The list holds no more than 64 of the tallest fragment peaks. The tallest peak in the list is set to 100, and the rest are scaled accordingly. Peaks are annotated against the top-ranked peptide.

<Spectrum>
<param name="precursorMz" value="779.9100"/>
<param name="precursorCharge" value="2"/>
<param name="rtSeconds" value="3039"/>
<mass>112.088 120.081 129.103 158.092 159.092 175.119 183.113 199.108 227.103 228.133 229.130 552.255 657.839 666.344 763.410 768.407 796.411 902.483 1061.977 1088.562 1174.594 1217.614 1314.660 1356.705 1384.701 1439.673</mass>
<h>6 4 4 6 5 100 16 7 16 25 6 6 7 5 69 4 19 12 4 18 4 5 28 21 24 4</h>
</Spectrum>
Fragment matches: 175.12 (y1); 763.41 (y7); 228.13 (b2); 796.41 (b6); 1384.70 (b12); 158.09 (y1-NH3); 229.13 (y2-NH3); 902.48 (y8-NH3); 1088.56 (y9-NH3); 1217.61 (y10-NH3); 1314.66 (y11-NH3); 657.84 (y11-NH3^2); 1356.71 (a12); 199.11 (internal PE-CO); 227.10 (internal PE); 112.09 (imm. R-NH3); 159.09 (imm. W)
Candidate sequences:
* LNPEWRPGSYLAR	very likely, 90%
Theoretical neutral mass: 1557.8052 Da
Error: +0.2 ppm
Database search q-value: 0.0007
Observed mass: 1557.805 Da

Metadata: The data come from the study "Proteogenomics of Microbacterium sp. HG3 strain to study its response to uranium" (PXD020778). The material is from Microbacterium sp. Conditions of this sample: strain: HG3. The proteins were cleaved with trypsin. Acquired on Q Exactive HF.